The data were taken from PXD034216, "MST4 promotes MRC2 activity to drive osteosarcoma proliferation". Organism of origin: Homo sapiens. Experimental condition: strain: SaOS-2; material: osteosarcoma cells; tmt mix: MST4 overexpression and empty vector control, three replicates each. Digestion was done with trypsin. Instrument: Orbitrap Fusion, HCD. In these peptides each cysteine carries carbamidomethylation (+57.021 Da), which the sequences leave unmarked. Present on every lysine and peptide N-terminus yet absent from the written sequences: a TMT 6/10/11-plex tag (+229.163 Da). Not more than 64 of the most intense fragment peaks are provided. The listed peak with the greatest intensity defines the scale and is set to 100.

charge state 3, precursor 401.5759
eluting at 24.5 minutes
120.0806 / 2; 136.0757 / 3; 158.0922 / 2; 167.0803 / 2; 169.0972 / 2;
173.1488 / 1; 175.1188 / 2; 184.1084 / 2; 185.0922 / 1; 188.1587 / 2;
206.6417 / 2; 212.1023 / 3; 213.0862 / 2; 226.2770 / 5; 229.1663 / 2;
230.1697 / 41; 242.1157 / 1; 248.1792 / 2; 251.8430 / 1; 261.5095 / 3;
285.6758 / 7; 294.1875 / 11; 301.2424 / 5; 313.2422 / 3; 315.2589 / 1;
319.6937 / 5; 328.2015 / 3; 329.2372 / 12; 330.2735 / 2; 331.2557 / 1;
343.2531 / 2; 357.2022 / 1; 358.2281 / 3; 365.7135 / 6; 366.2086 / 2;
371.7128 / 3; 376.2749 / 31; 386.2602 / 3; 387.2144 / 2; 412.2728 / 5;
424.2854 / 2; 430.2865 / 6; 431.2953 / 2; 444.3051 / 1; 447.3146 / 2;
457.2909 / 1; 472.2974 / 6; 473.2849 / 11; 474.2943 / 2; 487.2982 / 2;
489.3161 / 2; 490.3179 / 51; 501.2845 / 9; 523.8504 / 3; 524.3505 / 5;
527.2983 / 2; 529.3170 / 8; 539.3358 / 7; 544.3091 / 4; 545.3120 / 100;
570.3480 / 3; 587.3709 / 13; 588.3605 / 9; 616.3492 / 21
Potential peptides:
* VTDAPNK 0.95
Mods: only the fixed ones; Monoisotopic mass: 1201.7072 Da; Explained intensity: 68%; Bond coverage: 6 of 6; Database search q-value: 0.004; Precursor neutral mass: 1201.706 Da; Residues the ladder does not order: none
Labelled peaks: 169.0972 int(AP); 184.1084 int(PN-28); 212.1023 int(PN); 230.1697 tag ion; 285.6758 y3-17^2+; 294.1875 y3^2+; 301.2424 a1; 329.2372 b1; 376.2749 y1; 412.2728 b2-18; 430.2865 b2; 490.3179 y2; 527.2983 b3-18; 545.3120 b3; 570.3480 y3-17; 587.3709 y3; 616.3492 b4